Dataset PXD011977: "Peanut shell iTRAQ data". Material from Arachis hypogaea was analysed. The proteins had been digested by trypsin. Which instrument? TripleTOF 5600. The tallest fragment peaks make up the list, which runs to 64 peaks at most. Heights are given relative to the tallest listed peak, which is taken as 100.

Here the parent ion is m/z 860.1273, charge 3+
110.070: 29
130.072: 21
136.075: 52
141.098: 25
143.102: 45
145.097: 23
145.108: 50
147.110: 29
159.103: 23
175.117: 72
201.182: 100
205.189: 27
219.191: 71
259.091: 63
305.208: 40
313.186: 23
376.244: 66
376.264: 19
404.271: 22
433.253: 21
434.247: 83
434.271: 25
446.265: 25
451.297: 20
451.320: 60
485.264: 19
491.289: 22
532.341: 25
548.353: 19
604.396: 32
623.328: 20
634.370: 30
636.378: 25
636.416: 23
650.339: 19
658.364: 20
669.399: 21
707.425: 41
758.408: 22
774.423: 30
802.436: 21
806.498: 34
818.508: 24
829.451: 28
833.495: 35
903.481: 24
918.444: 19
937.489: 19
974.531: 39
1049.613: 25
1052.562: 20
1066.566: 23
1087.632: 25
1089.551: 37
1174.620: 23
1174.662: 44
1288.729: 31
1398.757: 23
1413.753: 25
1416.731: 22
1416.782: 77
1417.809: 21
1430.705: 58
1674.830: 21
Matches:
* [iTRAQ8plex]-AVGNAGYEVGADVSGVVAGGAK[iTRAQ8plex], carrying a sodium ion in place of a proton (+21.982 Da) at an undetermined site (low)
Marked peaks:
451.320 y1
707.425 y5
806.498 y6
1049.613 y9
1413.753 y13
376.244 b1
532.341 b3
774.423 b6
937.489 b7
1066.566 b8
1430.705 b12
136.075 Y immonium
305.208 intact tag